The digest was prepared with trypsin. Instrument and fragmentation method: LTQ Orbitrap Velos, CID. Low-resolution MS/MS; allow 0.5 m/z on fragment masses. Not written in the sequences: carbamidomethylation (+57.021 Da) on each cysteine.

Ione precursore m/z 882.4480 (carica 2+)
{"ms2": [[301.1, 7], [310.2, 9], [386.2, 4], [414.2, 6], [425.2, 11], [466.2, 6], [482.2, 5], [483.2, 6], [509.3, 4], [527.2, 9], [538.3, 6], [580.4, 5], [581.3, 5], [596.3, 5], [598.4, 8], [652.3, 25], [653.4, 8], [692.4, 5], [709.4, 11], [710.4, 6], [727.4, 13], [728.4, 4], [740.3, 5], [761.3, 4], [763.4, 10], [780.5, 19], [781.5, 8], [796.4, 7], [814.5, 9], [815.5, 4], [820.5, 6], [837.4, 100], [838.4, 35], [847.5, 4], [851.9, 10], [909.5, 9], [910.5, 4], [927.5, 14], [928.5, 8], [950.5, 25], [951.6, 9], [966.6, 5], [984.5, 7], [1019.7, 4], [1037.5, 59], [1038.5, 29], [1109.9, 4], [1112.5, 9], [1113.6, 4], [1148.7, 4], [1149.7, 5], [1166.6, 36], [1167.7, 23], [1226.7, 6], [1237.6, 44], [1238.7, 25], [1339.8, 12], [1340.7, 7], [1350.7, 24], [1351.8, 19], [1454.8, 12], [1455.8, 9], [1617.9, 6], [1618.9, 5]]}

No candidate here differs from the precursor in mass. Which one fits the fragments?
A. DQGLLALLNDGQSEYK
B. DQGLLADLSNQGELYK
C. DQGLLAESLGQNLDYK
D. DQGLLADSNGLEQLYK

Candidate C. b and y ions that find a matching peak: 12 for A, 12 for B, 25 for C and 12 for D.

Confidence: 99%
Assignments: b3 301.1; y2 310.2; a4 386.2; b4 414.2; y3 425.2; b5-H2O 509.3; b5 527.2; y4 538.3; b6-H2O 580.4; b6-NH3 581.3; b6 598.4; y5 652.3; y5 isotope 653.4; b7-H2O 709.4; b7 727.4; b7 isotope 728.4; y6-NH3 763.4; y6 780.5; y6 isotope 781.5; b8-H2O 796.4; b8 814.5; b8 isotope 815.5; y7-NH3 820.5; y7 837.4; y7 isotope 838.4; b9-H2O 909.5; b9 927.5; b9 isotope 928.5; y8 950.5; y8 isotope 951.6; b10-H2O 966.6; b10 984.5; y9-H2O 1019.7; y9 1037.5; y9 isotope 1038.5; b11 1112.5; b11 isotope 1113.6; y10 1166.6; y10 isotope 1167.7; b12 1226.7; y11 1237.6; y11 isotope 1238.7; b13 1339.8; b13 isotope 1340.7; y12 1350.7; y12 isotope 1351.8; b14 1454.8; b14 isotope 1455.8; b15 1617.9; b15 isotope 1618.9